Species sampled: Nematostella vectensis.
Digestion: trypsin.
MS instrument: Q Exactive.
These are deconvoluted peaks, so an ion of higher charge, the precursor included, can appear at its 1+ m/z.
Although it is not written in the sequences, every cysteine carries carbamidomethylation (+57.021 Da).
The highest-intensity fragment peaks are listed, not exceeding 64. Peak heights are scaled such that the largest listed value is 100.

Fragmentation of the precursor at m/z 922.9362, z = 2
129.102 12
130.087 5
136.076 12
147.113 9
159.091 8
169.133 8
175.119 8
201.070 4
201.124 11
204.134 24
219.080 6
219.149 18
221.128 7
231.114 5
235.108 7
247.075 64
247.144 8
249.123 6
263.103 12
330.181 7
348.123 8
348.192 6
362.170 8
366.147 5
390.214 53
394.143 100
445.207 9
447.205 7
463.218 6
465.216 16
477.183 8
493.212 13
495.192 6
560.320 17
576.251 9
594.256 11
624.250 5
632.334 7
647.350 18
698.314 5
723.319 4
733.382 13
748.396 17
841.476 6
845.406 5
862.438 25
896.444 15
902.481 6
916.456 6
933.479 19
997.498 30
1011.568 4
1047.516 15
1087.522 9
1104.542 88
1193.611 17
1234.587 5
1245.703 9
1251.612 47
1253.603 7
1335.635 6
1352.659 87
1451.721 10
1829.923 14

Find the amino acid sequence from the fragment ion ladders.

Precursor record: m/z 922.9362 | charge 2+ | neutral mass 1843.858 Da.

Series: y; read from: C-terminus; start: water plus a proton (19.018):
y1 147.113: +128.095 = K
y2 204.134: +57.021 = G
y3 390.214: +186.080 = W
y5 560.320: +170.106 = maybe A + V, or G + L/I; order not shown
y6 647.350: +87.030 = S
y7 748.396: +101.046 = T
y8 862.438: +114.042 = N
y9 933.479: +71.041 = A
y10 1047.516: +114.037 = N
y11 1104.542: +57.026 = G
y12 1251.612: +147.070 = F
y13 1352.659: +101.047 = T
y14 1451.721: +99.062 = V
Taking the last y ion from MH+ leaves 393.14 = an unresolved gap

Reading from the N-terminal end, the b series starts at a proton (1.007):
b2 247.075: +246.068 = maybe D + M; order not shown
b3 394.143: +147.068 = F
b4 493.212: +99.069 = V
b5 594.256: +101.044 = T

Sequence with mass gaps: {246.068}FVTFGNANTS{170.106}WGK.

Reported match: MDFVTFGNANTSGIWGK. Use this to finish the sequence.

Gap 246.068 -> MD (246.067)
Gap 170.106 -> GI (170.106)
Peptide mass: 1843.856 Da (calculated).

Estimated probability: 99%
Assigned peaks: y1-H2O 129.102, y1-NH3 130.087, y1 147.113, imm(W) 159.091, VT internal 201.124, y2 204.134, a2 219.080, FV-CO internal 219.149, TF-CO internal 221.128, TF-H2O internal 231.114, DF-CO internal 235.108, b2 247.075, FV internal 247.144, TF internal 249.123, DF internal 263.103, FVT-H2O internal 330.181, FVT internal 348.192, DFV internal 362.170, a3 366.147, y3 390.214, b3 394.143, DFVT internal 463.218, a4 465.216, b4 493.212, y5 560.320, b5-H2O 576.251, b5 594.256, y6 647.350, b6-H2O 723.319, y7 748.396, y8 862.438, y9-NH3 916.456, y9 933.479, y10 1047.516, y11-NH3 1087.522, y11 1104.542, y12-NH3 1234.587, y12 1251.612, y13-NH3 1335.635, y13 1352.659, y14 1451.721